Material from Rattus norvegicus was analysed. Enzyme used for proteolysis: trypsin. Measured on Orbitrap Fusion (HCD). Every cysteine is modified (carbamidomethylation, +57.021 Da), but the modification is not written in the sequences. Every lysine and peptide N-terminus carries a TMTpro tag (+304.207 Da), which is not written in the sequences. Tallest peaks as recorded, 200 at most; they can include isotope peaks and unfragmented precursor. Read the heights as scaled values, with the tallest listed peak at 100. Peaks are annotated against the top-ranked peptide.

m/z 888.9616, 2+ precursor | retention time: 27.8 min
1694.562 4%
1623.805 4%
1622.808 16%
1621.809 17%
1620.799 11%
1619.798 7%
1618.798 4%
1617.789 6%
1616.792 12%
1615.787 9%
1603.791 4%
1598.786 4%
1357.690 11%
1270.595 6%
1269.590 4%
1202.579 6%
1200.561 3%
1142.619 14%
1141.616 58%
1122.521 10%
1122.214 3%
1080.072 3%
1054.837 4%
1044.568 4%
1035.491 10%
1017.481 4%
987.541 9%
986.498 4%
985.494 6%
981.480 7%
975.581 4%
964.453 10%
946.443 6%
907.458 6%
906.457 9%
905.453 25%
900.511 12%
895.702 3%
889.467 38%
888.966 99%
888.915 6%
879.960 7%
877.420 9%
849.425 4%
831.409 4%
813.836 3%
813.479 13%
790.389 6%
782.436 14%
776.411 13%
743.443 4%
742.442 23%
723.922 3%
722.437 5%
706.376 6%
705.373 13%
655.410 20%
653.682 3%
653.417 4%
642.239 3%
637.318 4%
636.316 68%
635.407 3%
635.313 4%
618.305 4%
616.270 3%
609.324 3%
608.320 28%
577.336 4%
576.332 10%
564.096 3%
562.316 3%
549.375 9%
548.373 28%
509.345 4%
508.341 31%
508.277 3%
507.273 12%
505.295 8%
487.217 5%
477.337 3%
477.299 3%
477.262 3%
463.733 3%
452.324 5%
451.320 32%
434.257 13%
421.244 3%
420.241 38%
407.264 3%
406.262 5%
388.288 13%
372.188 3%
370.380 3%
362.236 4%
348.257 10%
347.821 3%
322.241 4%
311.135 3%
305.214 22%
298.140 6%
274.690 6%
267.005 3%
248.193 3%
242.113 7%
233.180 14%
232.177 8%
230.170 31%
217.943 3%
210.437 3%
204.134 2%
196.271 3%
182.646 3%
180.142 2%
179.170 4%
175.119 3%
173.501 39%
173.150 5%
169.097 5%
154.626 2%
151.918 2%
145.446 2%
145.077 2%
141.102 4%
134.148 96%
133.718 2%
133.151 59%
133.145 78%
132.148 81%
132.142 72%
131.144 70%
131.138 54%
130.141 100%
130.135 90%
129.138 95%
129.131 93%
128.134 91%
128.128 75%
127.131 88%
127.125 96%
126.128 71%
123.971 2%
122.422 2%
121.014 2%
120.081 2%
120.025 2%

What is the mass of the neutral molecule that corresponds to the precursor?
Taking the proton mass 1.00728 off the m/z and then multiplying by 2 gives 1775.909 Da.

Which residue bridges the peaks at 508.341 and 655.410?
The gap comes to 147.069. The residue that fits is phenylalanine (F), residue mass 147.068.

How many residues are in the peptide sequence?
Length: 12 residues.

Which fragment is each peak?
451.320 y1 +K, 508.341 y2 +G, 655.410 y3 +F, 742.442 y4 +S, 813.479 y5 +A, 900.511 y6 +S, 987.541 y7 +S, 1044.568 y8 +G, 1141.616 y9 +P, 1357.690 y11 +SE, 420.241 b1 +D, 507.273 b2 +S, 636.316 b3 +E, 790.389 b5 +PG, 877.420 b6 +S, 964.453 b7 +S, 1035.491 b8 +A, 1122.521 b9 +S, 1269.590 b10 +F, 618.305 b3-H2O, 946.443 b7-H2O, 1017.481 b8-H2O, 608.320 a3, 849.425 a6, 879.960 precursor-H2O²⁺, 888.966 precursor²⁺, 242.113 int PGS, 487.217 int PGSSAS, 120.081 imm F, 305.214 cleaved tag, 126.128 tag reporter, 127.125 tag reporter, 127.131 tag reporter, 128.128 tag reporter, 128.134 tag reporter, 129.131 tag reporter, 129.138 tag reporter, 130.135 tag reporter, 130.141 tag reporter, 131.138 tag reporter, 131.144 tag reporter, 132.142 tag reporter, 132.148 tag reporter, 133.145 tag reporter, 133.151 tag reporter, 134.148 tag reporter, 421.244 b1 isotope, 452.324 y1 isotope, 508.277 b2 isotope, 509.345 y2 isotope, 609.324 a3 isotope, 637.318 b3 isotope, 743.443 y4 isotope, 889.467 precursor²⁺ isotope, 1142.619 y9 isotope, 1270.595 b10 isotope

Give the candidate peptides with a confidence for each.
DSEPGSSASFGK
P(correct): 90%
Runners-up: nothing close